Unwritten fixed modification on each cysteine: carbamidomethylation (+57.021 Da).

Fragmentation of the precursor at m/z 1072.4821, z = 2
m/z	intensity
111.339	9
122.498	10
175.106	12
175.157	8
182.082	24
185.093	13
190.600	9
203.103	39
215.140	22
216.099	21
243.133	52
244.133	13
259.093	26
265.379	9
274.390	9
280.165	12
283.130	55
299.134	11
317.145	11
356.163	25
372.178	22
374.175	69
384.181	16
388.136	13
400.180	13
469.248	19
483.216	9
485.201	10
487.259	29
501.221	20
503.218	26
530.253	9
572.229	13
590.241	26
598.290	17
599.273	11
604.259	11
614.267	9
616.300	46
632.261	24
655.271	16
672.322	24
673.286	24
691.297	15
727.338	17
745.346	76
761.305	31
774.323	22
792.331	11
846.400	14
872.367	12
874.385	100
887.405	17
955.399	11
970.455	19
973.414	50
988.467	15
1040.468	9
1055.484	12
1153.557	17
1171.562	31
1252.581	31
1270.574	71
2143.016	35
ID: EIMLEEEPSITSGESQTTY
Chance of being right: 99%
Alternative assignments: none in contention
Mods: none
Formula: C90H142N20O38S
Calculated mass: 2142.9515 Da
Precursor error: -0.8 ppm
Backbone bonds with an ion: 12 of 18
Protein: WD repeat and coiled-coil-containing protein (WDCP, Q9H6R7)
Location: 430-448
Precursor neutral mass: 2142.950 Da
Peptide ends: one end was not made by the enzyme
Residues the ladder does not order: E1-I2, P8-I10, S12-E14, S15-Q16
Peak assignments: y1 (182.082), y2 (283.130), y3 (384.181), y5 (599.273), y8 (872.367), y9 (973.414), y12 (1270.574), b2 (243.133), b3 (374.175), b4 (487.259), b5 (616.300), b6 (745.346), b7 (874.385), b10 (1171.562), y9-H2O (955.399), y12-H2O (1252.581), b3-H2O (356.163), b4-H2O (469.248), b5-H2O (598.290), b6-H2O (727.338), b9-H2O (1040.468), b10-H2O (1153.557), a2 (215.140), a7 (846.400), int(TT-CO) (175.106), int(PS) (185.093), int(TT) (203.103), int(SQ) (216.099), int(EE) (259.093), int(SQT-H2O) (299.134), int(SQT) (317.145), int(LEE) (372.178), int(EEE) (388.136), int(LEEE) (501.221), int(MLEE) (503.218)

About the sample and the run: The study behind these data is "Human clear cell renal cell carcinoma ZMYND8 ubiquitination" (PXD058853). Sample species: Homo sapiens. Sample details: strain: HEK293T; material: cell lysate immunoprecipitate; genotype: overexpression of tagged ZMYND8, ubiquitin and SPOP. Protease for the digest: trypsin. Acquisition was done on LTQ Orbitrap Elite. Fragment m/z values are singly charged equivalents where a charge could be assigned, and as recorded otherwise.